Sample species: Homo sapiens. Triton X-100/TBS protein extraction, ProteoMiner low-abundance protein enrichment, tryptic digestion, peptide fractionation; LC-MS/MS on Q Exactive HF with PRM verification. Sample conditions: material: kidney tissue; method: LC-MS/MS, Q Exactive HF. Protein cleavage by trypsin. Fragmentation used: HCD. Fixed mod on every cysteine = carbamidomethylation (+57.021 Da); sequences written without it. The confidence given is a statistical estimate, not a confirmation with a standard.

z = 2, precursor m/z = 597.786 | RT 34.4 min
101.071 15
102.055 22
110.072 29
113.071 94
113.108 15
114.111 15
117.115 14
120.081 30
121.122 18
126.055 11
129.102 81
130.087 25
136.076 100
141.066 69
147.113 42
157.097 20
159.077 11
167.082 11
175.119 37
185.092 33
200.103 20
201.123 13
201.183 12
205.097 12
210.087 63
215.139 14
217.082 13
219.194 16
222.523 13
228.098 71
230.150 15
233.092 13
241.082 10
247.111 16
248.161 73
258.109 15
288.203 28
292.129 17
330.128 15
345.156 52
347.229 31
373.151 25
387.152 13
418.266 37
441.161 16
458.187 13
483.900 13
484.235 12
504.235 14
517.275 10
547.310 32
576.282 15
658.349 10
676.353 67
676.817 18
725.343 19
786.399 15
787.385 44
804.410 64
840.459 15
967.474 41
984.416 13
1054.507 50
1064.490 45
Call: [+43.0058]-PSYQEEAVTK
P(correct): 99%
Alternatives: none
Elemental formula: C51H79N13O20
Theoretical neutral mass: 1193.5564 Da
Intensity explained: 65%
Taxon: Homo sapiens
Neutral mass: 1193.557 Da
Order taken from the database: none
Identified fragments:
101.071 15 imm Q
102.055 22 imm E
110.072 29 none
113.071 94 a1
113.108 15 none
114.111 15 none
117.115 14 none
120.081 30 none
121.122 18 none
126.055 11 none
129.102 81 y1-18
130.087 25 y1-17
136.076 100 imm Y
141.066 69 b1
147.113 42 y1
157.097 20 none
159.077 11 none
167.082 11 none
175.119 37 none
185.092 33 none
200.103 20 a2
201.123 13 VT internal
201.183 12 none
205.097 12 none
210.087 63 b2-18
215.139 14 none
217.082 13 none
219.194 16 none
222.523 13 none
228.098 71 b2
230.150 15 y2-18
233.092 13 none
241.082 10 none
247.111 16 none
248.161 73 y2
258.109 15 QE internal
288.203 28 none
292.129 17 YQ internal
330.128 15 EEA internal
345.156 52 none
347.229 31 y3
373.151 25 b3-18
387.152 13 QEE internal
418.266 37 y4
441.161 16 none
458.187 13 QEEA internal
483.900 13 none
484.235 12 none
504.235 14 none
517.275 10 none
547.310 32 y5
576.282 15 none
658.349 10 none
676.353 67 y6
676.817 18 none
725.343 19 none
786.399 15 y7-18
787.385 44 y7-17
804.410 64 y7
840.459 15 none
967.474 41 y8
984.416 13 none
1054.507 50 y9
1064.490 45 none